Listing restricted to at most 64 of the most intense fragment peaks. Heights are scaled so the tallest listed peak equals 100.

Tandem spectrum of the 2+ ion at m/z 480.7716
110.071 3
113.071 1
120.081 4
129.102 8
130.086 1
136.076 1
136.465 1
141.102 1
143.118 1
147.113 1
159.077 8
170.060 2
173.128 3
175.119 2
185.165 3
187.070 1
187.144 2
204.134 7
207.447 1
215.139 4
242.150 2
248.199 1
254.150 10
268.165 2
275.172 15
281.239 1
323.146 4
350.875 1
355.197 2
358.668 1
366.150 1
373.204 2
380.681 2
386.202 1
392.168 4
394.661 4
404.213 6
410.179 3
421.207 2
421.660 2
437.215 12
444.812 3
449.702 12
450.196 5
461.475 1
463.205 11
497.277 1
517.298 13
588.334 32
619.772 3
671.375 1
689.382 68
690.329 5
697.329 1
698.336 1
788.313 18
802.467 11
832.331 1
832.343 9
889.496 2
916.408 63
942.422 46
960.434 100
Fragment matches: none made
Peptide call: no peptide assigned

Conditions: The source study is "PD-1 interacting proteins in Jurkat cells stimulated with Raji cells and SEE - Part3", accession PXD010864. Sample organism: Homo sapiens. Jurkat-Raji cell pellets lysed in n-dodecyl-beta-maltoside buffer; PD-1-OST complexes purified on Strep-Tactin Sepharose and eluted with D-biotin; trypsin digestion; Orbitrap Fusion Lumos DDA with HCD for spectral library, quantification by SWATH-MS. Experimental condition: strain: Jurkat T cells with Raji B cells; material: cell lysate; extract: Strep-Tactin affinity purification of PD-1 complexes. enzyme=trypsin. The spectra were recorded on Orbitrap Fusion Lumos. Processing: isotope clusters collapsed and converted to charge 1; other peaks left as measured.